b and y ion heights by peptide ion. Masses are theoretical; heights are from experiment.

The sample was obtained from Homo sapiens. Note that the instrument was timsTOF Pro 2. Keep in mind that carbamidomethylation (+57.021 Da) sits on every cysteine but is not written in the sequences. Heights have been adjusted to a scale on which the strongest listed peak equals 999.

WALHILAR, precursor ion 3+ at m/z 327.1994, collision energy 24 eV
(246.1561,401) y2,
(305.1952,539) y5^2,
(359.2401,612) y3,
(472.3242,795) y4,
(508.2667,515) b4,
(609.3831,999) y5,
(722.4672,197) y6

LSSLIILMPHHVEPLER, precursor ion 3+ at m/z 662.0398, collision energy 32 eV
(401.2395,481) b4,
(508.7672,613) y8^2,
(514.2984,349) y4,
(514.3235,513) b5,
(557.2936,814) y9^2,
(622.8138,946) y10^2,
(643.3409,449) y5,
(679.3559,714) y11^2,
(735.8979,999) y12^2,
(735.9105,370) b13^2,
(740.4916,502) b7,
(742.4094,719) y6,
(792.4399,835) y13^2,
(848.9820,455) y14^2,
(879.4683,248) y7,
(892.4980,687) y15^2,
(936.0140,761) y16^2,
(1016.5272,407) y8,
(1113.5800,338) y9,
(1244.6205,243) y10,
(1357.7045,502) y11,
(1470.7886,333) y12

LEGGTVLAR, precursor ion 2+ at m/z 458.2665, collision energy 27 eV
(243.1339,410) b2,
(359.2401,312) y3,
(616.3777,205) y6,
(670.3770,218) b7,
(673.3992,999) y7,
(802.4418,312) y8

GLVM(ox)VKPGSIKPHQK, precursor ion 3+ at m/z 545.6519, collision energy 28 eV
(496.2878,800) y9^2,
(509.2831,710) y4,
(560.3353,879) y10^2,
(609.8695,819) y11^2,
(637.3780,632) y5,
(683.3872,999) y12^2,
(732.9214,584) y13^2,
(837.4941,475) y7,
(991.5684,307) y9

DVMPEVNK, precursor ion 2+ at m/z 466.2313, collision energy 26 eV
(360.2242,245) y3,
(489.2667,426) y4,
(572.2385,379) b5,
(586.3195,504) y5,
(671.3069,615) b6,
(717.3600,999) y6

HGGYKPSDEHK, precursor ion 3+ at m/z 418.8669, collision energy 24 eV
(252.1091,753) b3,
(284.1717,422) y2,
(415.1725,450) b4,
(543.2674,999) b5,
(554.7440,619) b10^2,
(615.2733,471) y5,
(712.3260,802) y6,
(727.3522,767) b7,
(840.4210,204) y7,
(842.3792,612) b8,
(971.4218,542) b9

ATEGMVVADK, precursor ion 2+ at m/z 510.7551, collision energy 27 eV
(333.1768,991) y3,
(359.1561,590) b4,
(432.2453,802) y4,
(531.3137,507) y5,
(662.3542,136) y6,
(719.3756,999) y7,
(848.4182,878) y8,
(874.3975,515) b9,
(949.4659,371) y9

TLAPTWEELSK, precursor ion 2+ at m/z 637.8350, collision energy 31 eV
(215.1390,784) b2,
(286.1761,718) b3,
(347.2289,873) y3,
(476.2715,999) y4,
(791.3934,451) y6,
(892.4411,644) y7,
(989.4938,400) y8,
(1060.5310,229) y9

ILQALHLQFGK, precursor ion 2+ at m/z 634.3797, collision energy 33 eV
(351.2027,999) y3,
(355.2340,727) b3,
(426.2711,767) b4,
(479.2613,735) y4,
(592.3453,328) y5,
(676.4141,775) b6,
(729.4042,655) y6,
(789.4981,503) b7,
(842.4883,616) y7,
(913.5254,719) y8,
(917.5567,631) b8,
(1041.5840,695) y9,
(1064.6251,536) b9

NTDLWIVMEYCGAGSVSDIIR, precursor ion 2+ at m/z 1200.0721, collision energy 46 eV
(444.2089,754) b4,
(603.3461,508) y5,
(630.2882,660) b5,
(743.3723,762) b6,
(789.4465,872) y7,
(842.4407,999) b7,
(846.4680,339) y8,
(974.5266,322) y10,
(1134.5571,322) y11,
(1265.5870,652) b10,
(1297.6205,584) y12,
(1426.6631,474) y13,
(1553.6763,356) b13,
(1557.7036,322) y14

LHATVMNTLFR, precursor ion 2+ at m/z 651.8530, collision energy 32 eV
(251.1503,556) b2,
(322.1874,615) y2,
(423.2350,364) b4,
(435.2714,734) y3,
(522.3035,748) b5,
(536.3191,509) y4,
(650.3621,596) y5,
(653.3439,509) b6,
(781.4025,562) y6,
(880.4709,390) y7,
(981.5186,854) y8,
(1052.5558,999) y9,
(1128.5870,483) b10

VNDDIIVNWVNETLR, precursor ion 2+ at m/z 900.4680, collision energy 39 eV
(444.1725,999) b4,
(632.3362,493) y5,
(731.4046,562) y6,
(769.4091,236) b7,
(883.4520,597) b8,
(1031.5269,326) y8,
(1069.5312,486) b9,
(1130.5953,222) y9,
(1243.6793,603) y10